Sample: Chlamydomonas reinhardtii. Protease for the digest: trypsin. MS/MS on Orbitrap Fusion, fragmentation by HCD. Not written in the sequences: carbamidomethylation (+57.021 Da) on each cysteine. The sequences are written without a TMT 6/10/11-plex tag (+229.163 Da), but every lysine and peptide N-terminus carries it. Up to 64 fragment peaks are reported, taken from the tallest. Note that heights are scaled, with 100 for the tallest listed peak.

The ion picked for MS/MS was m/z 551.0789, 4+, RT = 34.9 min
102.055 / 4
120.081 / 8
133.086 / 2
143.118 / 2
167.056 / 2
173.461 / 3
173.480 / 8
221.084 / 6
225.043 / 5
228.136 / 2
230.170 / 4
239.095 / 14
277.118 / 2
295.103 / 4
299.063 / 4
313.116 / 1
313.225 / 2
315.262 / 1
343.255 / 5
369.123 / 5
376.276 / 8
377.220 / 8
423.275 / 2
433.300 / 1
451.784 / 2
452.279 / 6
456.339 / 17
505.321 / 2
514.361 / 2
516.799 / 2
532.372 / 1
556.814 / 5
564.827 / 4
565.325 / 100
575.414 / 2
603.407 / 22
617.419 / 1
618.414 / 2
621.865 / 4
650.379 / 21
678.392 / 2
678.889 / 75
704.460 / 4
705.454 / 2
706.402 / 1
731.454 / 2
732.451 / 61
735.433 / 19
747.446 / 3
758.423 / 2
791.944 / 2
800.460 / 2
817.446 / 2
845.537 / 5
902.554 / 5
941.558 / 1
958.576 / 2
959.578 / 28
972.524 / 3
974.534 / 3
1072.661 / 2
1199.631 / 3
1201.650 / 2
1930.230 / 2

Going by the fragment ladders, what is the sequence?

Converting the precursor at m/z 551.0789 (4+) to neutral mass gives 2200.286 Da.

For the y series, read from the C-terminus and start from water plus a proton (19.018):
y1 376.276: +357.258 = K(+229.16)
y2 505.321: +129.045 = E
y4 747.446: +242.125 = possibly E + L/I (order not shown)
Last y -> MH+ (whole peptide): 1453.85 = an open gap

b ladder, starting at 1.007 for a proton, read from the N-terminus:
b1 343.255: +342.248 = L/I with the terminal +229.16
b2 456.339: +113.084 = L/I
b3 603.407: +147.068 = F
b4 732.451: +129.044 = E
b5 845.537: +113.086 = L/I
b6 902.554: +57.017 = G
b7 959.578: +57.024 = G
b8 1072.661: +113.083 = L/I

Joining the ladders at b 1072.661 and y 747.446: 382.19 = an open gap

Putting the steps together: LLFELGGL[382.19 Da][242.125 Da]EK. This is not a full sequence. Read L as L or I.

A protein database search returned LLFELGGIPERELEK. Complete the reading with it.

382.19 = PER (calculated 382.196)
242.125 = EL (calculated 242.127)
Total: 2200.287 Da calculated, 2200.286 Da from the precursor.

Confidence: firm, 99%
Matched peaks:
102.055  imm(E)
120.081  imm(F)
228.136  internal LGG
230.170  whole tag
277.118  internal FE
315.262  a1
343.255  b1
376.276  y1
377.220  y7+++
452.279  y5++
456.339  b2
505.321  y2
516.799  y6++
556.814  y7-NH3++
565.325  y7++
575.414  a3
603.407  b3
621.865  y8++
650.379  y9++
678.889  y10++
704.460  a4
732.451  b4
735.433  y11++
747.446  y4
845.537  b5
902.554  b6
959.578  b7
1072.661  b8